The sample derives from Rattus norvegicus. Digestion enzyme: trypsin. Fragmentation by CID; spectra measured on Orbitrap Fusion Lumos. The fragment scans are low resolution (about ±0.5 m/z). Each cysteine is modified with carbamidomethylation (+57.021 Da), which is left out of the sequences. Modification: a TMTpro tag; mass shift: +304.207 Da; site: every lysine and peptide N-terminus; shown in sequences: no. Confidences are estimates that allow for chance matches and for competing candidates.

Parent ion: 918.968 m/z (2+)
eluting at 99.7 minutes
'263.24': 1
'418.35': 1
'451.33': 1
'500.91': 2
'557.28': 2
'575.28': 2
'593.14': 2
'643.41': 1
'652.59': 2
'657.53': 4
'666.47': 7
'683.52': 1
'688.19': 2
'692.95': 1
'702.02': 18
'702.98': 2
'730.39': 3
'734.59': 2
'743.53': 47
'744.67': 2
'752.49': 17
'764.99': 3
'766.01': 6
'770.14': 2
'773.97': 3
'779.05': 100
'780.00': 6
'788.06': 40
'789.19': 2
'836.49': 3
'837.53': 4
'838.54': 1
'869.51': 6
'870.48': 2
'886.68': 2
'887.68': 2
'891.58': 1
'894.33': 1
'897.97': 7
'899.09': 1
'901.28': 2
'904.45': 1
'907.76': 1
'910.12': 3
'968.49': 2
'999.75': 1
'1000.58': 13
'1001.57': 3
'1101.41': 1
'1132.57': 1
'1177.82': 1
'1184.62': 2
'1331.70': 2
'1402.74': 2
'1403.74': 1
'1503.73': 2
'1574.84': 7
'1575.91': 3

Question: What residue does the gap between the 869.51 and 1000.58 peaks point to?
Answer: Observed difference: 131.07. Matching residue: methionine (M). Residue mass: 131.04.

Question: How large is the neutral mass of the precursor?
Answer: Subtract 1.00728 from the m/z and multiply the result by 2: 1835.921 Da.

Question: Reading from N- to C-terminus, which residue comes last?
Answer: The residue is phenylalanine (F).

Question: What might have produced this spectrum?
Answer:
- IQHADMPSFATAPF, probability 0.99

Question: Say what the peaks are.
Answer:
666.47 → b3-NH3+
743.53 → b11-H2O++
752.49 → b11++
779.05 → b12-H2O++
788.06 → b12++
836.49 → b13++
837.53 → y8+
838.54 → y8+ iso1
869.51 → b5+
870.48 → b5+ iso1
910.12 → precursor-H2O++
1000.58 → b6+
1001.57 → b6+ iso1
1184.62 → b8+
1331.70 → b9+
1402.74 → b10+
1403.74 → b10+ iso1
1574.84 → b12+
1575.91 → b12+ iso1

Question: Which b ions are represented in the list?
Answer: b5, b6, b8, b9, b10, b11, b12 and b13.

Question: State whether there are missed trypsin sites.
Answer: None were missed.

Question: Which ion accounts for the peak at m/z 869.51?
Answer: The ion at m/z 869.51 is b5+, corresponding to the first 5 residues (IQHAD), charge 1+.